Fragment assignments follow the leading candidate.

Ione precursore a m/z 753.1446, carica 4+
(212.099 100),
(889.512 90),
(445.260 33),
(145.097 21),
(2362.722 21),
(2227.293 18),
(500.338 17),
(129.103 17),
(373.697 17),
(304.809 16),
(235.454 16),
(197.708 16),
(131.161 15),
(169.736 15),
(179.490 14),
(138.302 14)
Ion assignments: 129.103 y1-H2O | 445.260 y8(2+) | 889.512 y8
Candidates, best first:
  QTEDAIVYSVKPLTDAEM(ox)LPLSQVFAK 60%

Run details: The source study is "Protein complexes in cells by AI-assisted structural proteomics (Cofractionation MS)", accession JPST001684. Organism of origin: Bacillus subtilis subsp. subtilis str. 168. Recorded for this sample: strain: 168. The sample was digested using trypsin. Acquisition was done on Q Exactive.